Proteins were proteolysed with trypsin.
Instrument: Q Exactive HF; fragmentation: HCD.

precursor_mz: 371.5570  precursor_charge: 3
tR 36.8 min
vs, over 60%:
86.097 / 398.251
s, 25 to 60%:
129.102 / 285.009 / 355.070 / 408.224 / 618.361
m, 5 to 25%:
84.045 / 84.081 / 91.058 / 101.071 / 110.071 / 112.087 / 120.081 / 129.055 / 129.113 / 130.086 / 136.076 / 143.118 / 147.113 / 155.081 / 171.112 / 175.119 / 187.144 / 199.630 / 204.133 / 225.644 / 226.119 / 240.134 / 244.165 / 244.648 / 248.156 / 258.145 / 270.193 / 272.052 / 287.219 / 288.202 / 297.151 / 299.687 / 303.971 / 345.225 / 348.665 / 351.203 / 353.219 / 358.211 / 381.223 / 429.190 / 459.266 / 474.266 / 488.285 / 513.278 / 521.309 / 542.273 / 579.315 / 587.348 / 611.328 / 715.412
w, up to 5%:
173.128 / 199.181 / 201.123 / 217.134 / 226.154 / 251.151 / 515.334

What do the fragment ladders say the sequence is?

The precursor's neutral mass is 1111.649 Da, given m/z 371.5570 and charge 3+.

y-ion ladder, read starting at the C-terminus, from H2O plus a proton (19.018):
y1 147.113: +128.095 = K
y2 204.133: +57.020 = G
y3 351.203: +147.070 = F
y4 408.224: +57.021 = G
y5 521.309: +113.085 = L/I
y6 618.361: +97.052 = P
y7 715.412: +97.051 = P
Delta (MH+ - last y): 397.24 = a gap that this step does not resolve

The b series is read from the N-terminus and starts from a proton (1.007):
b2 270.193: +269.186 = a gap that could be L/I + R
b3 398.251: +128.058 = Q

What the steps support is [269.186]QPPLGFGK; they leave the rest open. Leu and Ile weigh the same, so both are written L.

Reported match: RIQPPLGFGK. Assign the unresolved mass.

269.186: RI, 269.185 by calculation
The whole peptide comes to 1111.650 Da, against 1111.649 measured.

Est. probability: 0.99
Interpreted peaks:
ion	m/z
y1	147.11
y2	204.13
y3	351.20
y4	408.22
y5	521.31
y6	618.36
y7	715.41
y7++	358.21
b2	270.19
b3	398.25
b3++	199.63
b4++	248.16
y1-H2O	129.10
y1-NH3	130.09
b3-NH3	381.22
a1	129.11
internal-LG-CO	143.12
internal-LG	171.11
internal-QP	226.12
Q-NH3 immonium	84.05
K-NH3 immonium	84.08
L/I immonium	86.10
Q immonium	101.07
R-NH3 immonium	112.09
F immonium	120.08